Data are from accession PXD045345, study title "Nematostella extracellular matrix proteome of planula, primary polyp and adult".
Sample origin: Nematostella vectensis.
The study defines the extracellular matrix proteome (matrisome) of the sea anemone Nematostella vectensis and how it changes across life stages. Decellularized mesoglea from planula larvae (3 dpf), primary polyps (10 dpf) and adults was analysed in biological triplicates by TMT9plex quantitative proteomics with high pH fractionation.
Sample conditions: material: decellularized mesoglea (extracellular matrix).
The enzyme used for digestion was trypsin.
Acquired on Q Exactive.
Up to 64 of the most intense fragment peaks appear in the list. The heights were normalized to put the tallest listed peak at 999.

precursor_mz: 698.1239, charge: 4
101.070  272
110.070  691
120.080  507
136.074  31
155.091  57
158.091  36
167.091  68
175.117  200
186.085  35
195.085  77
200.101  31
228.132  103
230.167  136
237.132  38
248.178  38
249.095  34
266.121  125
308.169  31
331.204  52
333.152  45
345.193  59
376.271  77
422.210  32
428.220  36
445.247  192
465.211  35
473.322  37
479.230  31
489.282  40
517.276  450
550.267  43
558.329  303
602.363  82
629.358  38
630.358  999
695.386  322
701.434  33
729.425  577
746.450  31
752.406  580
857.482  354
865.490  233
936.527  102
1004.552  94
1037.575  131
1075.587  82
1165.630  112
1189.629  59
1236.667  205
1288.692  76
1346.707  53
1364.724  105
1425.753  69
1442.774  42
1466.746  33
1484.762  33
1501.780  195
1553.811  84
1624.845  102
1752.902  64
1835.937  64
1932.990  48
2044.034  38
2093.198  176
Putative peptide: [TMT6plex]-DTALVQFANVHQAQTAIGHLNGVR, 99%
Modifications: a TMT 6/10/11-plex tag on the N-terminus
Cleavages seen: 21 of 23
Taxon: Nematostella vectensis
Precursor neutral mass: 2788.466 Da
Order taken from the database: T2-A3, G22-V23
Assignments:
- 630.358: b4+
- 110.070: immonium H
- 752.406: y7+
- 729.425: b5+
- 120.080: immonium F
- 517.276: b3+
- 857.482: b6+
- 695.386: y6+
- 558.329: y5+
- 101.070: immonium Q
- 865.490: y8+
- 1236.667: y12+
- 175.117: y1+
- 1501.780: y14+
- 445.247: y4+
- 230.167: whole tag
- 1037.575: y10+
- 266.121: HQ internal
- 1165.630: y11+
- 1364.724: y13+
- 228.132: VQ internal
- 936.527: y9+
- 1624.845: b13+
- 1004.552: b7+
- 1553.811: b12+
- 602.363: a4+
- 1075.587: b8+
- 195.085: GH internal
- 1288.692: b10+
- 1425.753: b11+
- 167.091: GH-CO internal
- 1835.937: b15-H2O+
- 1752.902: b14+
- 345.193: b1+
- 1189.629: b9+
- 1346.707: y13-H2O+
- 331.204: y3+
- 1932.990: y18+
- 333.152: FAN internal
- 489.282: a3+
- 2044.034: y19-NH3+
- 237.132: VH internal
- 428.220: y4-NH3+
- 158.091: y1-NH3+
- 186.085: AN internal
- 1484.762: y14-NH3+
- 701.434: a5+
- 422.210: ANVH internal
- 200.101: QA internal
- 479.230: NVHQ internal
- 308.169: IGH internal